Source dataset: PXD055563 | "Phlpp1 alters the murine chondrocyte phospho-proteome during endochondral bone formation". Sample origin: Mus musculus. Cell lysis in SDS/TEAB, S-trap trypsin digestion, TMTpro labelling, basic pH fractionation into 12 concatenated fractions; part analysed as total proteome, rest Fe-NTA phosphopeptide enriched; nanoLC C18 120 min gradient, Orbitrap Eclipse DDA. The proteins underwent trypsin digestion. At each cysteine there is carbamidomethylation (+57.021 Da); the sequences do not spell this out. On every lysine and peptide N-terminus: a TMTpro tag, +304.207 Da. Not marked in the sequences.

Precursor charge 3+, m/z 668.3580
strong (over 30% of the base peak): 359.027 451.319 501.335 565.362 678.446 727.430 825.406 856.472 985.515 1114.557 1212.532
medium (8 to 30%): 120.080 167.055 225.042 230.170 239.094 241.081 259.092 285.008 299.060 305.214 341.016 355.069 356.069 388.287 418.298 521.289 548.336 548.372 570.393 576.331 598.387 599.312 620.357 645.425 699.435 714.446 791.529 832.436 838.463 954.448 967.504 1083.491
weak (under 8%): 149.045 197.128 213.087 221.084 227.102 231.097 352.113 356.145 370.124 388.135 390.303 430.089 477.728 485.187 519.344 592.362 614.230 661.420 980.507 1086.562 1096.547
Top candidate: LT(ph)PEEEEILNK (confidence 0.99)
Mods: phosphorylation on T2
Monoisotopic mass: 2002.0521 Da
Bonds covered: 9 of 10
Measured neutral mass: 2002.052 Da
Residues whose order the peaks leave open: P3-E4
Assigned peaks:
mz,ion
227.102,internal PE
231.097,internal EE-CO
241.081,internal EE-H2O
259.092,internal EE
305.214,cleaved tag
356.145,internal PEE
370.124,internal EEE-H2O
388.135,internal EEE
390.303,a(1)
418.298,b(1)
451.319,y(1)
485.187,internal PEEE
501.335,b(2)-H3PO4
548.336,y(2)-NH3
565.362,y(2)
598.387,b(3)-H3PO4
599.312,b(2)
614.230,internal PEEEE
661.420,y(3)-NH3
678.446,y(3)
727.430,b(4)-H3PO4
791.529,y(4)
825.406,b(4)
856.472,b(5)-H3PO4
954.448,b(5)
985.515,b(6)-H3PO4
1083.491,b(6)
1114.557,b(7)-H3PO4
1212.532,b(7)